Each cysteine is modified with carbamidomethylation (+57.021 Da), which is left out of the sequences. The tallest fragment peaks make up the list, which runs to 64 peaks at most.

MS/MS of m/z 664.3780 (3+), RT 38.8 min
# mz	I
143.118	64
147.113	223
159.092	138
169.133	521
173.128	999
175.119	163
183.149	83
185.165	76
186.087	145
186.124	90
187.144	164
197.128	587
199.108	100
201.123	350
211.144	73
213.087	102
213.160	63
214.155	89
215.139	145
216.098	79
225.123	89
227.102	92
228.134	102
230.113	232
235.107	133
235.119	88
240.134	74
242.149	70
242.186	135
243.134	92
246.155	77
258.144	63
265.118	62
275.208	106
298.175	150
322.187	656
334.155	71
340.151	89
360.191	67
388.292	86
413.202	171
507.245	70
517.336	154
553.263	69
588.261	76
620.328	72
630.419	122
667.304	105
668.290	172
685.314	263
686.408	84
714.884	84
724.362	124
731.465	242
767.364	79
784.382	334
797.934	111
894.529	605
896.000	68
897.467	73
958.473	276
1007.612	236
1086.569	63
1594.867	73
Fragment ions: 147.113 -> y1 +K | 275.208 -> y2 +K | 388.292 -> y3 +L | 517.336 -> y4 +E | 630.419 -> y5 +I | 731.465 -> y6 +T | 894.529 -> y7 +Y | 1007.612 -> y8 +I | 1594.867 -> y14 | 797.934 -> y14++ | 896.000 -> y16++ +PV | 201.123 -> b2 +SI | 298.175 -> b3 +P | 173.128 -> a2 | 413.202 -> int(PVTD) | 507.245 -> int(YTIE)
Assignment: SIPVTDGTNVIYTIELKK, 99%
Mods: none
Elemental formula: C90H151N21O29
Mass error: +6.8 ppm
Backbone bonds with an ion: 11 of 17
Source protein: 3-dehydroquinate synthase (aroB, C7GEB2)
Measured neutral mass: 1990.112 Da

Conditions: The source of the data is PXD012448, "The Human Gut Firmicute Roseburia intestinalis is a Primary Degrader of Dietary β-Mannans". Organism: Roseburia intestinalis L1-82. Conditions of this sample: strain: L1-82; genome: PRJNA30005; medium: YCFA with 0.5% acetylated galactoglucomannan; time: mid-exponential phase. Protease: trypsin. Spectra from Q Exactive, fragmentation method HCD.